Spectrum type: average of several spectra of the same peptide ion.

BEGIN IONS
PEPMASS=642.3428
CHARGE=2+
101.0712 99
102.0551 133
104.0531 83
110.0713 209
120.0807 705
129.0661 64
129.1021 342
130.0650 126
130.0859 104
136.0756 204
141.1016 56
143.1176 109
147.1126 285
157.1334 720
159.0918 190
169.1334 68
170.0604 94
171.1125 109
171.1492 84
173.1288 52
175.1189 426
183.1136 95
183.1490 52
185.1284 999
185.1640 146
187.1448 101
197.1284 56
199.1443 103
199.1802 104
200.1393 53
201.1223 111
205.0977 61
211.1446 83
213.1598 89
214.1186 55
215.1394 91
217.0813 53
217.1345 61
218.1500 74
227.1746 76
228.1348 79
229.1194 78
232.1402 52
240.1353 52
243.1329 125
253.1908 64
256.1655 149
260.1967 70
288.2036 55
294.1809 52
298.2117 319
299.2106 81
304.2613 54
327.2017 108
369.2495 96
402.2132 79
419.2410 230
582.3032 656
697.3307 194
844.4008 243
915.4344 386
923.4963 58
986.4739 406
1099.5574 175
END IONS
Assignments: 175.12 = y1 +R; 419.24 = y3 +PF; 582.30 = y4 +F[Oxidation]; 697.33 = y5 +D; 844.40 = y6 +F; 915.43 = y7 +A; 986.47 = y8 +A; 1099.56 = y9 +L; 185.13 = b2 +AL; 298.21 = b3 +L; 369.25 = b4 +A; 402.21 = y3-NH3; 157.13 = a2; 199.18 = int. LL-CO; 227.17 = int. LL; 256.17 = int. LAA; 120.08 = F immonium; 299.21 = b3 13C
Proposed sequence: ALLAAFDF[Oxidation]PFR (confidence 99%)
Mods: oxidation on F8
Calculated monoisotopic mass: 1282.6710 Da
Backbone bonds with an ion: 8 of 10
Organism: Escherichia coli
Order not fixed by the main ion series: A1-L2, P9-F10

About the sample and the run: The sample was obtained from Escherichia coli. Dissociation method: HCD.